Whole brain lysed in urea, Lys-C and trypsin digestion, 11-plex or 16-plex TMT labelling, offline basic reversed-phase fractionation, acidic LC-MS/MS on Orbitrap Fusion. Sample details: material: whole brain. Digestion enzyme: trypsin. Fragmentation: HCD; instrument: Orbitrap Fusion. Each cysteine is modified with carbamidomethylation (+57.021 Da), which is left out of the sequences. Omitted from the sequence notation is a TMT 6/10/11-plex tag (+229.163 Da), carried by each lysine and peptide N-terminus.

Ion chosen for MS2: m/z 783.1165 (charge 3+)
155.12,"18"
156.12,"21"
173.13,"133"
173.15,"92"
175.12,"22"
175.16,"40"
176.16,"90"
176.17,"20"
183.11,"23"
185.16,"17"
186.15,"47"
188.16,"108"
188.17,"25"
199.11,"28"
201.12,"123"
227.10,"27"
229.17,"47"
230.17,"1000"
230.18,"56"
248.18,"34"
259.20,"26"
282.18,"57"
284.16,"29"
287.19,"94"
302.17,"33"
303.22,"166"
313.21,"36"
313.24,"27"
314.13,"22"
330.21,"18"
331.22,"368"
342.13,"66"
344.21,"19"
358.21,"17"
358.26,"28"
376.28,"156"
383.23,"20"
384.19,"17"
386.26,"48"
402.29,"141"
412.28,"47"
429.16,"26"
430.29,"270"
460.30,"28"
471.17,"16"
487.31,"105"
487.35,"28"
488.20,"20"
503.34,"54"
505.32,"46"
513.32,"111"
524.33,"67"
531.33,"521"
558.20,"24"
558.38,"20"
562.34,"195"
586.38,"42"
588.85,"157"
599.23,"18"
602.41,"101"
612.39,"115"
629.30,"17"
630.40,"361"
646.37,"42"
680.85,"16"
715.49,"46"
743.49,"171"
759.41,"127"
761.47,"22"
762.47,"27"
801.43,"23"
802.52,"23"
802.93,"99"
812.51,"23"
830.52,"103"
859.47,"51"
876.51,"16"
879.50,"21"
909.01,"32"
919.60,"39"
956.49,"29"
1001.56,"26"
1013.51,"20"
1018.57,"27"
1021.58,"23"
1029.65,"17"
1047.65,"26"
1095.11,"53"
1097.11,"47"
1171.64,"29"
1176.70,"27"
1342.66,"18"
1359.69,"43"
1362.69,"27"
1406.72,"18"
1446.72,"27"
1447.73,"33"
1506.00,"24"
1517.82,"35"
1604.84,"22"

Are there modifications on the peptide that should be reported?
No.

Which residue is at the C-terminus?
K (lysine).

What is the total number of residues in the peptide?
15 residues in total.

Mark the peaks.
| m/z | ion |
|---|---|
| 230.17 | intact tag |
| 531.33 | b(3) |
| 331.22 | b(1) |
| 630.40 | b(4) |
| 430.29 | b(2) |
| 562.34 | y(3) |
| 743.49 | b(5) |
| 303.22 | a(1) |
| 588.85 | y(6)^2 |
| 376.28 | y(1) |
| 402.29 | a(2) |
| 173.13 | int. VT-CO |
| 759.41 | y(9)^2 |
| 201.12 | int. VT |
| 612.39 | b(4)-H2O |
| 513.32 | b(3)-H2O |
| 487.31 | y(2)-H2O |
| 830.52 | b(6) |
| 602.41 | a(4) |
| 802.93 | y(10)^2 |
| 524.33 | y(5)^2 |
| 342.13 | int. PED |
| 503.34 | a(3) |
| 859.47 | y(11)^2 |
| 412.28 | b(2)-H2O |
| 505.32 | y(2) |
| 715.49 | a(5) |
| 646.37 | y(7)^2 |
| 919.60 | y(4) |
| 1517.82 | y(9) |
| 909.01 | y(12)^2 |
| 1171.64 | b(9) |
| 956.49 | int. PEDEQK |
| 358.26 | y(1)-H2O |
| 199.11 | int. PE-CO |
| 460.30 | y(4)^2 |
| 227.10 | int. PE |
| 1176.70 | y(6) |
| 429.16 | int. SPED |
| 1047.65 | y(5) |
| 812.51 | b(6)-H2O |
| 802.52 | a(6) |
| 183.11 | int. VT-H2O |
| 314.13 | int. SPE |
| 1604.84 | y(10) |
| 599.23 | int. PEDEQ |
| 1029.65 | y(5)-H2O |
| 471.17 | int. PEDE |

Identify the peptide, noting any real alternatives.
TVTVISPEDEQKGEK
Confidence: secure, 99%

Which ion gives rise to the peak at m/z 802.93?
mz=802.93; ion=y(10)^2; description=the last 10 residues (SPEDEQKGEK), charge 2+

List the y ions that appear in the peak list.
y1, y2, y3, y4, y5, y6, y7, y9, y10, y11 and y12.

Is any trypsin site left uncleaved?
The enzyme failed to cut after K12, giving a count of 1.